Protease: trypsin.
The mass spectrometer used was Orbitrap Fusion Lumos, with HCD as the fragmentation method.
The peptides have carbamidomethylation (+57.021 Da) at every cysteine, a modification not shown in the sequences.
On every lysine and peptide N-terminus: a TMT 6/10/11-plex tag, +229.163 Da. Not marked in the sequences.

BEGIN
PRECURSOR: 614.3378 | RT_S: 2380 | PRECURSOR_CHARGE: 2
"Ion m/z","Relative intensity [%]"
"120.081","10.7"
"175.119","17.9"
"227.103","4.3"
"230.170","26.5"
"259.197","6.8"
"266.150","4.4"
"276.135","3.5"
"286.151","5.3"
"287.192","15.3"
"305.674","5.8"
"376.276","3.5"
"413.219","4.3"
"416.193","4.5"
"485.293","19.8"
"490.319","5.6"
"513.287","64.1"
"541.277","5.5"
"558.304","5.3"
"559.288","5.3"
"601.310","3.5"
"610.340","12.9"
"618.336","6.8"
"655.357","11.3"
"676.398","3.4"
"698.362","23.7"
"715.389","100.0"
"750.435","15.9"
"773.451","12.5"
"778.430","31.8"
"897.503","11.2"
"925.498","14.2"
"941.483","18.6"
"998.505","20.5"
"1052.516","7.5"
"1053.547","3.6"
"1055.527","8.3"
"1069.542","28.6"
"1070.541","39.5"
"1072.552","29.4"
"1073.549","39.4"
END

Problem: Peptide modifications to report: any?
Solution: No, none to report.

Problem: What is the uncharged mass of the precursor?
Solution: Result 1226.661 Da; calc: (m/z − 1.00728) × 2.

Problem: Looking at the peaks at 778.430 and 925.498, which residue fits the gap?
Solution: A residue mass of 147.068, that of phenylalanine (F), matches the observed gap of 147.068.

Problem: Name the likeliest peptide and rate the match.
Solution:
1) GPEPPAFQR [0.99]

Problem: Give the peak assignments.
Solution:
175.12: y1+
618.34: y5+
715.39: y6+
941.48: y8+
287.19: b1+
513.29: b3+
610.34: b4+
778.43: b6+
925.50: b7+
1053.55: b8+
286.15: y2-NH3+
601.31: y5-NH3+
698.36: y6-NH3+
259.20: a1+
485.29: a3+
750.44: a6+
897.50: a7+
227.10: internal PE
266.15: internal PPA
276.14: internal FQ
413.22: internal PPAF
541.28: internal PPAFQ
120.08: imm F
230.17: cleaved tag

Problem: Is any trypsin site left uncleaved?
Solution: It has none.

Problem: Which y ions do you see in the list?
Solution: y1, y5, y6 and y8.

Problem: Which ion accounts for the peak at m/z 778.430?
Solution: The ion b6+ accounts for m/z 778.430: the first 6 residues (GPEPPA), charge 1+.